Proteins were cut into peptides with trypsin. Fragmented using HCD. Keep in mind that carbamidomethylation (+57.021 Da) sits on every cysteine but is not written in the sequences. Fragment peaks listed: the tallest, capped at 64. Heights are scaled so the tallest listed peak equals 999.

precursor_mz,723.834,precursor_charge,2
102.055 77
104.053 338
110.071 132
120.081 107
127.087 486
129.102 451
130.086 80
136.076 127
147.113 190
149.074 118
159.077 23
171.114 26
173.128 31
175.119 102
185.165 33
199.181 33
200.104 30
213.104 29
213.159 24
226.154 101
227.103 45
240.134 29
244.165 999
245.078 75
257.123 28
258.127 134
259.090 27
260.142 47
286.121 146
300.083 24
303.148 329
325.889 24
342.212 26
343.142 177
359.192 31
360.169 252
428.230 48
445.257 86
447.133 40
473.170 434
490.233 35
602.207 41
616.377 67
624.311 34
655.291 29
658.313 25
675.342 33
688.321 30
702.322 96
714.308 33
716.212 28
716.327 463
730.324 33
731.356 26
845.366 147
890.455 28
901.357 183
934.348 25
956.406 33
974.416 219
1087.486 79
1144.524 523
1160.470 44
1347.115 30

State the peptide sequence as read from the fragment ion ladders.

The precursor, m/z 723.834 with charge state 2+, has neutral mass 1445.653 Da.

y-ion series, C-terminus onward, starting at 19.018 (water plus a proton):
y1 147.113: +128.095 = K
y2 244.165: +97.052 = P
y3 359.192: +115.027 = D
y4 490.233: +131.041 = M
y6 716.327: +226.094 = maybe E + P; order not shown
y7 845.366: +129.039 = E
y8 974.416: +129.050 = E
y10 1144.524: +170.108 = maybe A + V, or G + L/I; order not shown
The whole peptide (MH+) lies 302.14 above the last y ion, matching an unassigned stretch

b ions: N-terminus first, starting mass one proton (1.007):
b? 303.148: +302.141 = an unassigned stretch
b? 360.169: +57.021 = G

Joining the ladders at b 360.169 and y 974.416: 113.08 = L/I

Reading, N- to C-terminus: <gap 302.141>GLEE<gap 226.094>MDPK (unresolved stretches are given as masses). Mass does not tell L from I, so L stands for either.

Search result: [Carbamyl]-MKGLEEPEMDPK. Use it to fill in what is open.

- [Carbamyl]-MK: calculated 302.141, observed 302.141
- PE: calculated 226.095, observed 226.094
Calculated mass 1445.653 Da; observed 1445.653 Da.

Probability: 90%
Not ruled out: MK[Carbamyl]GLEEPEMDPK, probability 5%
Peak identities for the first candidate: 102.055 Imm-E | 104.053 Imm-M | 129.102 y1-H2O+ | 130.086 y1-NH3+ | 147.113 y1+ | 171.114 GL internal | 226.154 y2-H2O+ | 227.103 EP internal | 244.165 y2+ | 259.090 EE internal | 286.121 b2-NH3+ | 303.148 b2+ | 343.142 b3-NH3+ | 359.192 y3+ | 360.169 b3+ | 473.170 PEMD internal | 490.233 y4+ | 714.308 b6-NH3+ | 716.327 y6+ | 845.366 y7+ | 956.406 y8-H2O+ | 974.416 y8+ | 1144.524 y10+